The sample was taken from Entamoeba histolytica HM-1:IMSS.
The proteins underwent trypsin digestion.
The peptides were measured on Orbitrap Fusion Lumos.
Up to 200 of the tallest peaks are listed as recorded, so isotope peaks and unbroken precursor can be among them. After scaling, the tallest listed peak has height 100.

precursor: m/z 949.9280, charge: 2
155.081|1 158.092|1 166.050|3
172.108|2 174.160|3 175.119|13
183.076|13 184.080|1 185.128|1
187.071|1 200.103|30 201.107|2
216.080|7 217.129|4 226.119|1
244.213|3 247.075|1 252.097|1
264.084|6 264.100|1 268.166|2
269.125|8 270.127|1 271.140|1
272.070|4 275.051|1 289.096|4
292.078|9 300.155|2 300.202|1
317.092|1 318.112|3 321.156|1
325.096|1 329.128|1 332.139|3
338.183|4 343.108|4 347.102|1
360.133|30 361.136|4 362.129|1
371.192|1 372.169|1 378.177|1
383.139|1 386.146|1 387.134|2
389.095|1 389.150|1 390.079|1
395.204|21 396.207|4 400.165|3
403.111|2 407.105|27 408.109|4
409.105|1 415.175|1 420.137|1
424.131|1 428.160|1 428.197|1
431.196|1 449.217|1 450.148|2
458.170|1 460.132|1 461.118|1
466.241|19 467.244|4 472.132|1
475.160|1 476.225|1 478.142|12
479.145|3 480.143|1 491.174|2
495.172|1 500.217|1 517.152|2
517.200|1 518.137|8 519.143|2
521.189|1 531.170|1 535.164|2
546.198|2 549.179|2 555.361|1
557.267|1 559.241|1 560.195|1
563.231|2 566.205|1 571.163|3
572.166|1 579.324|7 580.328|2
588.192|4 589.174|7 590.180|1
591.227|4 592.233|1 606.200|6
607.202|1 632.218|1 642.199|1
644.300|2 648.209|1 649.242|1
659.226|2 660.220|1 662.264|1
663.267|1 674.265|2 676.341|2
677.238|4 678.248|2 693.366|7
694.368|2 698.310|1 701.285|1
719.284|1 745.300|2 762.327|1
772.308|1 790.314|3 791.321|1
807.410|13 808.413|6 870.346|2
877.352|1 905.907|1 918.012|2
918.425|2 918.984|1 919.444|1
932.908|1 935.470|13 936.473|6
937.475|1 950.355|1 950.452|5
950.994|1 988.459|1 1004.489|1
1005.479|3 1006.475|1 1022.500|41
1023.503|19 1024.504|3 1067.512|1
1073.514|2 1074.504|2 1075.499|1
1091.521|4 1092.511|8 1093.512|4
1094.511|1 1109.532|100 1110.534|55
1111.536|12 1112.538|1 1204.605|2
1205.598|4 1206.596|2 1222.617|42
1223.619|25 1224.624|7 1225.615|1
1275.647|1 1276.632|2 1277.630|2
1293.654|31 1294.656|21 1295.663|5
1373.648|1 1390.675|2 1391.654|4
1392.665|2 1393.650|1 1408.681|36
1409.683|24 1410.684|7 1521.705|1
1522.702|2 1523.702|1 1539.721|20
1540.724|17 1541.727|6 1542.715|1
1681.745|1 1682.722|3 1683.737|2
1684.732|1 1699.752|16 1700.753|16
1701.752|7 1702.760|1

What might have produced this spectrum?
AQC(cam)MDALSSQNNLAGYR (confident, 99%)

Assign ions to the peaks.
175.119: y1 | 338.183: y2 | 395.204: y3 | 466.241: y4 | 579.324: y5 | 693.366: y6 | 807.410: y7 | 935.470: y8 | 1022.500: y9 | 1109.532: y10 | 1222.617: y11 | 1293.654: y12 | 1408.681: y13 | 1539.721: y14 | 1699.752: y15 | 200.103: b2 | 360.133: b3 | 491.174: b4 | 606.200: b5 | 677.238: b6 | 877.352: b8 | 158.092: y1-NH3 | 321.156: y2-NH3 | 378.177: y3-NH3 | 449.217: y4-NH3 | 676.341: y6-NH3 | 1004.489: y9-H2O | 1005.479: y9-NH3 | 1091.521: y10-H2O | 1092.511: y10-NH3 | 1204.605: y11-H2O | 1205.598: y11-NH3 | 1275.647: y12-H2O | 1276.632: y12-NH3 | 1390.675: y13-H2O | 1391.654: y13-NH3 | 1521.705: y14-H2O | 1522.702: y14-NH3 | 1681.745: y15-H2O | 1682.722: y15-NH3 | 183.076: b2-NH3 | 343.108: b3-NH3 | 588.192: b5-H2O | 589.174: b5-NH3 | 659.226: b6-H2O | 772.308: b7-H2O | 172.108: a2 | 332.139: a3 | 649.242: a6 | 185.128: AL internal | 187.071: DA internal | 247.075: MD internal | 264.084: C(cam)M-CO internal | 289.096: QC(cam) internal | 292.078: C(cam)M internal | 300.155: DAL internal | 318.112: MDA internal | 407.105: C(cam)MD internal | 420.137: QC(cam)M internal | 431.196: MDAL internal | 478.142: C(cam)MDA internal | 535.164: QC(cam)MD internal | 184.080: b2-NH3 M+1 | 201.107: b2 M+1 | 361.136: b3 M+1 | 396.207: y3 M+1 | 408.109: C(cam)MD internal M+1 | 467.244: y4 M+1 | 479.145: C(cam)MDA internal M+1 | 580.328: y5 M+1 | 590.180: b5-NH3 M+1 | 607.202: b5 M+1 | 694.368: y6 M+1 | 808.413: y7 M+1 | 936.473: y8 M+1 | 937.475: y8 M+2 | 1006.475: y9-NH3 M+1 | 1023.503: y9 M+1 | 1024.504: y9 M+2 | 1093.512: y10-NH3 M+1 | 1094.511: y10-NH3 M+2 | 1110.534: y10 M+1 | 1111.536: y10 M+2 | 1112.538: y10 M+3 | 1206.596: y11-NH3 M+1 | 1223.619: y11 M+1 | 1224.624: y11 M+2 | 1277.630: y12-NH3 M+1 | 1294.656: y12 M+1 | 1295.663: y12 M+2 | 1392.665: y13-NH3 M+1 | 1409.683: y13 M+1 | 1410.684: y13 M+2 | 1523.702: y14-NH3 M+1 | 1540.724: y14 M+1 | 1541.727: y14 M+2 | 1683.737: y15-NH3 M+1 | 1684.732: y15-NH3 M+2 | 1700.753: y15 M+1 | 1701.752: y15 M+2 | 1702.760: y15 M+3

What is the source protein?
proton-translocating NAD(P)(+) transhydrogenase (EHI_055400, B1N4I3), residues 704 to 720; number of other genes with the same peptide: 1.

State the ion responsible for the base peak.
m/z 1109.532, ion y10, the last 10 residues (SSQNNLAGYR), charge 1+.